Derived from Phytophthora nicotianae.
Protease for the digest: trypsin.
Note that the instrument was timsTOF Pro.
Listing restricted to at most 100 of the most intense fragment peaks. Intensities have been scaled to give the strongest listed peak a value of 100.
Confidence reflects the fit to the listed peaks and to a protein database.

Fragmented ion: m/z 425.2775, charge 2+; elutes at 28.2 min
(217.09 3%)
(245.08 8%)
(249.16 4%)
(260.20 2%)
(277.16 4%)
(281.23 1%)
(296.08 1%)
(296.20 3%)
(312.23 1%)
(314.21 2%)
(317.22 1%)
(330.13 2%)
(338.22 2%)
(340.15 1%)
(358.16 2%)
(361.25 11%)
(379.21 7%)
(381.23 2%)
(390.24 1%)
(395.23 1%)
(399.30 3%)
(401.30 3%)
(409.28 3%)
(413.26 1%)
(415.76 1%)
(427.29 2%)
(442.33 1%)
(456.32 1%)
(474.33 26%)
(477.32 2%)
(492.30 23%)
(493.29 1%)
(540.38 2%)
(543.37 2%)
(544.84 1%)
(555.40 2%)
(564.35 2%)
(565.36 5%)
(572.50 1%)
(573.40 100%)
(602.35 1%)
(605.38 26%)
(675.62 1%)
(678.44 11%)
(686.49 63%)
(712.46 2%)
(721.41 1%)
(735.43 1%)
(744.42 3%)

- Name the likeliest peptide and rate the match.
  1. YLVITLK: 0.98

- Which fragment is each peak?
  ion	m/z
a2	249.16
y2	260.20
b2	277.16
internal VIT	314.21
y3	361.25
internal LVIT	427.29
y4-18	456.32
y4	474.33
y5-18	555.40
y5	573.40
y6	686.49

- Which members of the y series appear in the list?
  y2, y3, y4, y5 and y6.

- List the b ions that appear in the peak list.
  b2.

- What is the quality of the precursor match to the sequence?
  Theoretical m/z = 425.2758, thus error = +3.9 ppm.

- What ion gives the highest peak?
  m/z 573.40 corresponds to y5, i.e. the last 5 residues (VITLK), charge 1+.